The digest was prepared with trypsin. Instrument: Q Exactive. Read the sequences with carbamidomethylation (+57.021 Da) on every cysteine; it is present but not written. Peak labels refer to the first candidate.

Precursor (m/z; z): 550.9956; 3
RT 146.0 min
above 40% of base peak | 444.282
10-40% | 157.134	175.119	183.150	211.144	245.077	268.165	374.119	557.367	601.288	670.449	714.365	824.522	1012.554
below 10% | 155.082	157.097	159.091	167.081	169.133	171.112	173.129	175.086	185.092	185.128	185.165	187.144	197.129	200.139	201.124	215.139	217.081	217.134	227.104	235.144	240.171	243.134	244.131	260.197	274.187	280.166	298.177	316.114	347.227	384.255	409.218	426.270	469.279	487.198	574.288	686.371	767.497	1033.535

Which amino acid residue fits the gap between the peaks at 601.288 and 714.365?
The separation is 113.077, consistent with leucine or isoleucine (L/I) at residue mass 113.084.

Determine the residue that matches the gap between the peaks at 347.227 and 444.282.
gap=97.055; residue=proline (P); residue mass=97.053

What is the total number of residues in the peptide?
It contains 15 residues.

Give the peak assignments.
260.197 y2 +IK, 347.227 y3 +S, 444.282 y4 +P, 557.367 y5 +I, 670.449 y6 +L, 767.497 y7 +P, 384.255 y7++, 824.522 y8 +G, 601.288 b5, 714.365 b6 +I, 426.270 y4-H2O, 211.144 b2-NH3, 686.371 a6, 155.082 int(GP), 157.097 int(PS-CO), 167.081 int(PS-H2O), 171.112 int(LG), 173.129 int(SI-CO), 185.092 int(PS), 201.124 int(SI), 215.139 int(EI-CO), 217.081 int(DE-CO), 243.134 int(EI), 244.131 int(KD), 245.077 int(DE), 268.165 int(LGP), 280.166 int(IPS-H2O), 298.177 int(IPS), 374.119 int(DEE)

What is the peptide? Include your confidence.
VKDEEILGPLIPSIK
Assignment confidence: 0.99

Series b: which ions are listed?
b5 and b6.